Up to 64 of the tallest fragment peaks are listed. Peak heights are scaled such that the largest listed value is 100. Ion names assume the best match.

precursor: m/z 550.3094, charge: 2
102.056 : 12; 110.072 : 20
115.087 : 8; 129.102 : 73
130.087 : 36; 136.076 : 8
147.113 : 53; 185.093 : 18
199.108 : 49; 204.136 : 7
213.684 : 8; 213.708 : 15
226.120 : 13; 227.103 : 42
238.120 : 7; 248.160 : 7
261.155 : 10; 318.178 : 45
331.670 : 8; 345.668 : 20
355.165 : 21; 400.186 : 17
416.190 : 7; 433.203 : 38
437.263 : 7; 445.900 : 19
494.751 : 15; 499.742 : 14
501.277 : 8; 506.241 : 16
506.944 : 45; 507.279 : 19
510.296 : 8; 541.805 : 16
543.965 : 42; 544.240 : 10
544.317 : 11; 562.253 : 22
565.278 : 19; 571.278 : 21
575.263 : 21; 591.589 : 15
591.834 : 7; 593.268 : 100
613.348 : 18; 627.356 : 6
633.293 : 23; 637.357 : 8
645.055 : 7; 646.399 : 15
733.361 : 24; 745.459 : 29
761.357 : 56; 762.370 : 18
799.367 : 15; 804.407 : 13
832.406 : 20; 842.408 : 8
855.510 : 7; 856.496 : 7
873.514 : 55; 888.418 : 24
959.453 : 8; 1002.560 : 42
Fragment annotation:
102.056 immonium E
129.102 y1-H2O
130.087 y1-NH3
147.113 y1
199.108 a2
227.103 b2
248.160 y2
355.165 b3
437.263 y7^2
541.805 precursor-NH3^2
646.399 y5
745.459 y6
855.510 y7-H2O
856.496 y7-NH3
873.514 y7
1002.560 y8
Rank 1: PEQVERLTK
Posterior probability: 0.99
Could also be: none found
Calculated monoisotopic mass: 1098.6033 Da; Explained intensity: 34%; Bonds covered: 6 of 8; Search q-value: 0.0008; Protein: Aspartate aminotransferase, mitochondrial (Got2, P05202); Protein's organism: Mus musculus; Neutral mass: 1098.604 Da; Order not fixed by the main ion series: E5-L7

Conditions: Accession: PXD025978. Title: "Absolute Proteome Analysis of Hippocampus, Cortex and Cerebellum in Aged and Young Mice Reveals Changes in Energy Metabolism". Biological source: Mus musculus. Conditions of this sample: strain: C57BL/10J; extract: SDS lysate, MED FASP LysC and trypsin digest. The enzyme used for digestion was trypsin. Data were collected with HCD fragmentation on Q Exactive HF.